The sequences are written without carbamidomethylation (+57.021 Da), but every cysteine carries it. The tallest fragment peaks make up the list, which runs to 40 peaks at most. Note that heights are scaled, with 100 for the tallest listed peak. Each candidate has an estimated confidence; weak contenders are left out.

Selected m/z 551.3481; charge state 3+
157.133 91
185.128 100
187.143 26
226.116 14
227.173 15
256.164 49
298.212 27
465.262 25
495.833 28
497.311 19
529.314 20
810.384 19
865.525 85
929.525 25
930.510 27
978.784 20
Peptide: ALAILIKPAGM[+15.9949]GLLVR (prob. 0.90)
Calculated mass: 1651.0219 Da; Bond coverage: 4 of 15; Order not fixed by the main ion series: A1-L2, P8-R16
Interpreted peaks:
a2 157.13
b2 185.13
b3 256.16
int(LAI) 298.21
y9^2 465.26
y10-CH4SO^2 497.31
y10^2 529.31
y9-CH4SO 865.53
y9 929.53

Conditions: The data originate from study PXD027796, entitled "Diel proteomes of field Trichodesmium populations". Conditions of this sample: organism: Trichodesmium; material: colonies of mixed morphology; setting: open ocean surface, subtropical Atlantic; extract: SDS protein extract, tryptic digest. Proteolytic enzyme: trypsin. Spectra were acquired on Q Exactive HF.